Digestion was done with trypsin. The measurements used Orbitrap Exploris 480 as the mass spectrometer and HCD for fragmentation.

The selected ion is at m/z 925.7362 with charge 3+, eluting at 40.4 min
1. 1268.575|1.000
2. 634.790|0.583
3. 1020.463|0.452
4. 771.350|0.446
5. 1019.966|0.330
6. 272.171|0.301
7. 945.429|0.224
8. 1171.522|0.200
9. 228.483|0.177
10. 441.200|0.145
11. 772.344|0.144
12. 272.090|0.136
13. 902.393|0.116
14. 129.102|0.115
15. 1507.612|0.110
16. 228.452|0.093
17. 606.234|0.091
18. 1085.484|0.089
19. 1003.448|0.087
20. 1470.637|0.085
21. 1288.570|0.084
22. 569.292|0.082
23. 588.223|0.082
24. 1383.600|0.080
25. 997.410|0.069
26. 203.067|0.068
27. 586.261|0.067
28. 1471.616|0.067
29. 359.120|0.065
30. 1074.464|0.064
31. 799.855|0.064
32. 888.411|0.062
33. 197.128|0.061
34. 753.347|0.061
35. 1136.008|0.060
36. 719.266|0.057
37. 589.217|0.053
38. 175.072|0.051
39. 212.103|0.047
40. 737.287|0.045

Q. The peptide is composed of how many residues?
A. Its length is 26 residues.

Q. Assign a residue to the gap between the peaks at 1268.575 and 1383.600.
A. They sit 115.025 apart, and that matches aspartate (D) (residue mass 115.027).

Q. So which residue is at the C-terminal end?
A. That is arginine (R).

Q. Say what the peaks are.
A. 272.171 -> y2 | 888.411 -> y8 | 945.429 -> y9 | 1074.464 -> y10 | 1171.522 -> y11 | 586.261 -> y11 2+ | 1268.575 -> y12 | 634.790 -> y12 2+ | 1383.600 -> y13 | 1470.637 -> y14 | 1019.966 -> y19 2+ | 1085.484 -> y20 2+ | 1136.008 -> y21 2+ | 203.067 -> b2 | 606.234 -> b6 | 737.287 -> b7 | 1507.612 -> b14 | 272.090 -> b3-H2O | 359.120 -> b4-H2O | 588.223 -> b6-H2O | 589.217 -> b6-NH3 | 719.266 -> b7-H2O | 175.072 -> a2 | 197.128 -> int PV | 441.200 -> int PVED | 569.292 -> int PVEDK | 1020.463 -> y19 2+ isotope

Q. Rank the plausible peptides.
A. DSSSQTMPVEDKSDPPEGSEEAAEPR (confidence 0.99)

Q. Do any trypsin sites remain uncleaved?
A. missed=1; after K12.